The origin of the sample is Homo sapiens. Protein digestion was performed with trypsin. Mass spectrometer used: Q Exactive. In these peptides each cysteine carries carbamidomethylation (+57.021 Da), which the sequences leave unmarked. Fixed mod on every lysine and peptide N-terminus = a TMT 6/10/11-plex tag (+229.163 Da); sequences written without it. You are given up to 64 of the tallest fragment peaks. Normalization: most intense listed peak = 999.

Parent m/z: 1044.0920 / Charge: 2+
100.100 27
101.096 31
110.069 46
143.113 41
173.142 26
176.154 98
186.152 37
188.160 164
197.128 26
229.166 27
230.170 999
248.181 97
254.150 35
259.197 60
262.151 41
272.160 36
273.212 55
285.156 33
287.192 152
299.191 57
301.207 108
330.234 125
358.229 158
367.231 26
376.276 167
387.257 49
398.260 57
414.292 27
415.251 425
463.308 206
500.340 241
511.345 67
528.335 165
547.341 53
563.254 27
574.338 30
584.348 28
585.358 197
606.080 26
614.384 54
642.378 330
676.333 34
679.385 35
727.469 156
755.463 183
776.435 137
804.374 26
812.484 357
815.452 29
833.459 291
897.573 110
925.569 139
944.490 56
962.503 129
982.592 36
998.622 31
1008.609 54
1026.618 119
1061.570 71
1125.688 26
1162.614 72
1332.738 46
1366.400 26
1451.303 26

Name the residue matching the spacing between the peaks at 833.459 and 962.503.
The residue mass of glutamate (E) is 129.043, which matches the gap of 129.044.

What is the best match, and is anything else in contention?
GAGIGGLGITVEGPSESK
Assignment confidence: firm

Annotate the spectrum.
{"cleaved tag": 230.170, "internal-GIT-18": 254.150, "a1": 259.197, "internal-GIT": 272.160, "internal-GIGG": 285.156, "b1": 287.192, "a2": 330.234, "b2": 358.229, "y1": 376.276, "a3": 387.257, "b3": 415.251, "y2": 463.308, "a4": 500.340, "b4": 528.335, "y3-18": 574.338, "b5": 585.358, "a6": 614.384, "b6": 642.378, "y4": 679.385, "a7": 727.469, "b7": 755.463, "y5": 776.435, "b8": 812.484, "y6-18": 815.452, "y6": 833.459, "a9": 897.573, "b9": 925.569, "y7-18": 944.490, "y7": 962.503, "a10": 998.622, "b10-18": 1008.609, "b10": 1026.618, "y8": 1061.570, "b11": 1125.688, "y9": 1162.614}

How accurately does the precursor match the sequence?
By calculation the m/z is 1044.0911, which means an error of +0.9 ppm.

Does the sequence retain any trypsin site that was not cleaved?
No.

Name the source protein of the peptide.
Filamin-B (FLNB, O75369), residues 1355 to 1372.